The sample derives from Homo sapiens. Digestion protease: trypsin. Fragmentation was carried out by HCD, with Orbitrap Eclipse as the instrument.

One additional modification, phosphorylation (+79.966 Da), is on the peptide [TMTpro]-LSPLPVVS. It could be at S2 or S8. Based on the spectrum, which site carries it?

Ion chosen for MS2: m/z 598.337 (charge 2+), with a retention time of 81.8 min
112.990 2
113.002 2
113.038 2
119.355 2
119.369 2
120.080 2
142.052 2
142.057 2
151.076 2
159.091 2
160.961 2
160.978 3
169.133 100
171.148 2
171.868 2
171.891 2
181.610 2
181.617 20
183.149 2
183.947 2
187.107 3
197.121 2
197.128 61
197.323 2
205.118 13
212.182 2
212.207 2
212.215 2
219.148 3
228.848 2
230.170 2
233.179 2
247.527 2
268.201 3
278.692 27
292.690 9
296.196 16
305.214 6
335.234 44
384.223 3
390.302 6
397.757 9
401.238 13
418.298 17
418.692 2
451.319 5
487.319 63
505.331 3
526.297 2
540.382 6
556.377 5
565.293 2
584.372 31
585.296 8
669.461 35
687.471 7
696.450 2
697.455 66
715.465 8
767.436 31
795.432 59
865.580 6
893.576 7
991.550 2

It is on S2, making the peptide [TMTpro]-LS[Phospho]PLPVVS. A fit to y2 at 205.118, y4 at 401.238 and b4 at 795.432 is obtained with S2 and not with S8.

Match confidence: confident
Fragment ions:
- 187.107: y2-H2O
- 205.118: y2
- 296.196: int. PVV
- 305.214: intact tag
- 390.302: a1
- 401.238: y4
- 418.298: b1
- 487.319: b2-H3PO4
- 584.372: b3-H3PO4
- 585.296: b2
- 697.455: b4-H3PO4
- 767.436: a4
- 795.432: b4
- 893.576: b6-H3PO4
- 991.550: b6